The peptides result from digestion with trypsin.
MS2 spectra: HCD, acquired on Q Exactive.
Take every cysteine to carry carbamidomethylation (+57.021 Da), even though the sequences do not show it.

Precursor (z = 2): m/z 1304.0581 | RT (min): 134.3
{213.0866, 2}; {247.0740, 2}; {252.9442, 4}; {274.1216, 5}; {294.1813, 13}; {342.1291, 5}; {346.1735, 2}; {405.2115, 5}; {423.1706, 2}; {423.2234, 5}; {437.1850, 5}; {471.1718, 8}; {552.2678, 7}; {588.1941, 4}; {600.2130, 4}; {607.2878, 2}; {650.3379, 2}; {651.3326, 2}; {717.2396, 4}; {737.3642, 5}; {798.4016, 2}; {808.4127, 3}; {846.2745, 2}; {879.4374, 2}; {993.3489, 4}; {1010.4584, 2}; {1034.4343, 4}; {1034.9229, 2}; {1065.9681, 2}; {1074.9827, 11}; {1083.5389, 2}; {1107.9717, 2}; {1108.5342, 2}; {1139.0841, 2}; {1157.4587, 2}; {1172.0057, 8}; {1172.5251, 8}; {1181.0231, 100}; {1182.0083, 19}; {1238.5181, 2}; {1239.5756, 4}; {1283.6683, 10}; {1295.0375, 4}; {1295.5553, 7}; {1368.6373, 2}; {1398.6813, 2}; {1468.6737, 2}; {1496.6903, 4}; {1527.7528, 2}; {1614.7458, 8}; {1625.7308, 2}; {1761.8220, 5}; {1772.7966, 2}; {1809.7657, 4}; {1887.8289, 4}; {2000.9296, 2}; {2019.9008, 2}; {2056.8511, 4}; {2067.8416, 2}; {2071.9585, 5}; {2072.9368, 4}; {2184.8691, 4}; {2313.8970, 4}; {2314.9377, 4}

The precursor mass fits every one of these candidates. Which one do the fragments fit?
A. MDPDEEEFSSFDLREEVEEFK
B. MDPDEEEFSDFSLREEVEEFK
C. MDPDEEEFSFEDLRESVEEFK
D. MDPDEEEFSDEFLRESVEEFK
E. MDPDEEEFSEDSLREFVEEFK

Candidate E, MDPDEEEFSEDSLREFVEEFK. Matching the b and y ions to the spectrum gives 20 for A, 20 for B, 20 for C, 21 for D and 24 for E.

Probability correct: 99%
Peak annotations:
* 294.1813 = y2 +FK
* 423.2234 = y3 +E
* 552.2678 = y4 +E
* 651.3326 = y5 +V
* 798.4016 = y6 +F
* 1083.5389 = y8 +RE
* 1283.6683 = y10 +SL
* 1398.6813 = y11 +D
* 1527.7528 = y12 +E
* 1614.7458 = y13 +S
* 1761.8220 = y14 +F
* 2019.9008 = y16 +EE
* 1010.4584 = y16^2+
* 1074.9827 = y17^2+ +E
* 1181.0231 = y19^2+ +PD
* 1238.5181 = y20^2+ +D
* 247.0740 = b2 +MD
* 588.1941 = b5 +PDE
* 717.2396 = b6 +E
* 846.2745 = b7 +E
* 993.3489 = b8 +F
* 2184.8691 = b18
* 2313.8970 = b19 +E
* 1157.4587 = b19^2+
* 405.2115 = y3-H2O
* 1065.9681 = y17-H2O^2+
* 1172.0057 = y19-H2O^2+
* 1172.5251 = y19-NH3^2+
* 1295.0375 = precursor-H2O^2+
* 1295.5553 = precursor-NH3^2+
* 213.0866 = internal-DP
* 342.1291 = internal-PDE
* 471.1718 = internal-PDEE
* 600.2130 = internal-PDEEE